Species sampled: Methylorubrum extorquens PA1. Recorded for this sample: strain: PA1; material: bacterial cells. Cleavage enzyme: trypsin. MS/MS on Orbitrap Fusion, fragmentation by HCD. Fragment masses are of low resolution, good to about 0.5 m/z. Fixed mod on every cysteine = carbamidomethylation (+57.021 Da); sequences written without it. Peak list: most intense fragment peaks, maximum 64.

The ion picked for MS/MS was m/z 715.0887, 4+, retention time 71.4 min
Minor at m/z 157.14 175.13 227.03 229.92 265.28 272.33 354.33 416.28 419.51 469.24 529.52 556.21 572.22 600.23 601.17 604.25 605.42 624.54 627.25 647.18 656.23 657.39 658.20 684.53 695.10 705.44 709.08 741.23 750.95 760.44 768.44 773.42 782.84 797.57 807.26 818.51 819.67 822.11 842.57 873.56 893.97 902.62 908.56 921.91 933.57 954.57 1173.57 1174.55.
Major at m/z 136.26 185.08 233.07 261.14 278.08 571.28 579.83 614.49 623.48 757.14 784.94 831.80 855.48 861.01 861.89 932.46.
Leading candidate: YNPMSYHNGSIWPHDNAICALGLAR - 0.90
Modified residues: only the fixed ones
Molecular formula: C126H185N37O36S2
Monoisotopic mass: 2856.3224 Da
Precursor mass error: +1.1 ppm
Explained intensity: 35%
Neutral mass: 2856.326 Da
Order not fixed by the main ion series: Y1-N2, P3-M4, S5-I11, W12-H14, D15-A17, G22-A24
Explained peaks:
- y23+++, 861.01
- imm Y, 136.26
- y21+++, 784.94
- b2, 278.08
- y8-H2O, 855.48
- b2-NH3, 261.14
- y1-H2O, 157.14
- y14++, 797.57
- y6, 600.23
- y5, 529.52
- y4, 416.28
- y11, 1173.57
- y8, 873.56
- y7, 760.44
- y1, 175.13
- y5++, 265.28